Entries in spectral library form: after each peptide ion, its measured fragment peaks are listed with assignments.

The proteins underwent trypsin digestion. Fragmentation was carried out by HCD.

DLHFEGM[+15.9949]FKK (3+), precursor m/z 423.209
102.055 130 immonium E
110.072 679 immonium H
120.081 788 immonium F
129.103 883 y1-H2O
130.087 217 y1-NH3
136.076 332
143.118 123
147.113 344 y1
173.129 229
175.119 155
183.113 125
201.124 999 a2
204.135 417
213.298 171
213.312 287
249.124 111
251.151 133
257.140 132
275.208 122 y2
276.171 164
285.134 187
317.219 260
325.840 180
347.173 151 y8+++
348.167 143 b3-H2O
366.178 270 b3
375.235 165
405.181 165
480.282 206
488.256 217 y8-CH4SO++
518.267 148
520.257 132 y8++
551.320 253
562.336 148 y5-CH4SO
589.301 113
626.332 130 y5
680.364 125
731.449 146
733.419 117
755.379 115 y6
Reliability: firm, 99%

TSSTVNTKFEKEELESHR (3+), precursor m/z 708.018
116.071 219
129.102 546
136.076 609
143.081 132
157.097 152
161.092 461 a2
175.119 396 y1
189.086 187 b2
215.213 125
215.224 956
215.240 999
215.250 512
215.259 397
215.268 201
215.277 141
249.160 671
359.156 135 b4-H2O
528.252 215 y4
569.777 547 y9-H2O++
651.308 826
666.355 346
699.342 160
770.378 353 y6
794.451 130
823.910 416 y13++
873.442 170 y14++
873.940 213 y14++ isotope
899.416 211 y7
909.482 171
923.964 420 y15++
946.482 471
958.973 134 y16-NH3++
960.461 129
967.483 489 y16++
1024.505 202
1027.511 156 y8
1121.513 200
1138.548 788 y9-H2O
1156.553 142 y9
1303.618 358 y10
Reliability: firm, 99%

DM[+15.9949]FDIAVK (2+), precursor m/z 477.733
110.072 384
120.081 425 immonium F
129.066 270
129.103 599 y1-H2O
130.087 398 y1-NH3
136.076 498
147.113 574 y1
152.035 256
169.061 392
171.077 220
175.119 376
182.045 999
183.149 938
186.087 310
199.071 267 b2-CH4SO
211.144 457
213.246 790
246.181 231 y2
249.160 226
263.070 269 b2
265.118 301
285.135 233
300.156 219 int(DIA)
317.219 291 y3
331.196 255
363.168 218
374.209 280
376.187 256 int(FDI)
430.303 268 y4
445.735 209 precursor-CH4SO++
447.223 257 int(FDIA)
545.329 231 y5
563.330 407
564.332 434
645.289 219 b6-CH4SO
658.389 187
660.384 238
661.387 518
692.398 648 y6
729.425 280
Reliability: firm, 99%

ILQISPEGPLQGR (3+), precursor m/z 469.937
101.072 143 immonium Q
120.081 277
127.087 128 int(GP-CO)
129.102 173
136.076 134
155.082 137 int(GP)
158.093 99 y1-NH3
175.119 278 y1
183.149 259 int(PL-CO)
185.092 141 int(SP)
196.145 120
197.128 174
199.108 202 int(PE-CO)
199.181 412 a2
211.144 102 int(PL)
213.592 601
214.156 166 int(LQ-CO)
225.124 103
227.103 287 int(PE)
227.176 224 b2
232.141 273 y2
242.150 358 int(LQ)
284.124 114 int(PEG)
285.672 318 y5++
311.171 131 int(QIS-H2O)
314.182 109 y6++
329.182 103 int(QIS)
355.235 473 b3
360.199 637 y3
424.256 118
427.231 218 y8++
442.266 116 int(LQIS)
473.283 642 y4
555.350 123 b5
570.336 462 y5
627.358 999 y6
738.391 205 y7-H2O
756.401 248 y7
853.453 284 y8
940.486 176 y9
Reliability: firm, 99%

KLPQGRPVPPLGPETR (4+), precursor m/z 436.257
110.072 33
120.081 115
127.087 55
129.102 323
130.086 30
136.076 99
143.118 65
147.113 56
158.093 31 y1-NH3
159.113 33
169.134 29 int(PV-CO)
175.119 229 y1
185.165 68
197.129 62 int(PV)
242.187 28 b2
243.134 27
251.635 115 y4++
276.167 201 y2
318.185 78
329.682 28
366.712 66
405.209 113 y3
415.236 26
417.248 47
424.776 94
426.769 62
438.775 999 b8++
444.220 60
473.304 68
487.302 115 b9++
502.263 134 y4
516.315 53
544.368 56
559.283 394 y5
607.366 28
635.365 132 int(PQGRPV)
672.366 105 y6
729.400 27
754.083 61
769.419 27 y7
Reliability: firm, 99%